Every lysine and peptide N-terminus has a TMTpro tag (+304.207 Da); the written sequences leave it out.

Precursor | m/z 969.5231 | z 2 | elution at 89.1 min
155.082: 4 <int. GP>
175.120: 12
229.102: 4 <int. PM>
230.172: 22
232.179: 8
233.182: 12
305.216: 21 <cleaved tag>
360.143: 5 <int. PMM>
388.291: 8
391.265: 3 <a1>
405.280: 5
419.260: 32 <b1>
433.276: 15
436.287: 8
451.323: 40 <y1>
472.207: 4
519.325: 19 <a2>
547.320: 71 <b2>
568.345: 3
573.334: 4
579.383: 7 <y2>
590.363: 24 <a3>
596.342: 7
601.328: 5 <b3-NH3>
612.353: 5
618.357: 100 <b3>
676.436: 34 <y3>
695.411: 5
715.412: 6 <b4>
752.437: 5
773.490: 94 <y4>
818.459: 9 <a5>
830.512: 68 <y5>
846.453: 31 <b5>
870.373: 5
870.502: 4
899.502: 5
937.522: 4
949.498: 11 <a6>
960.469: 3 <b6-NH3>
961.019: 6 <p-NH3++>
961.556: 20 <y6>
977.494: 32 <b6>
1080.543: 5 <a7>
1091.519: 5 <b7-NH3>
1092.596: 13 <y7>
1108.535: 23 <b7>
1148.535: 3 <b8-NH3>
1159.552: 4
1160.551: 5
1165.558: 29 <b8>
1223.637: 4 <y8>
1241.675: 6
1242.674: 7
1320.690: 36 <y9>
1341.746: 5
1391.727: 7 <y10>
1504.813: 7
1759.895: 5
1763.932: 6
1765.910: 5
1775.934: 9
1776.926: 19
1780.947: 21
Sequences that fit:
- NQAPMMMGPPQK (confident, 99%)
Molecular formula: C71[13C]14H142N18[15N]4O22S3
Mass error: +6.9 ppm
Cleavages seen: 11 of 11
Protein's organism: Mus musculus
Neutral mass: 1937.032 Da
Order taken from the database: none

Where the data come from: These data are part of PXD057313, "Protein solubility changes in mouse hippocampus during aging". Sample origin: Mus musculus. Conditions of this sample: run type: fraction series; material: hippocampus; fraction: 9. The digest was prepared with trypsin. Precursors were fragmented using HCD; instrument: Orbitrap Exploris 480.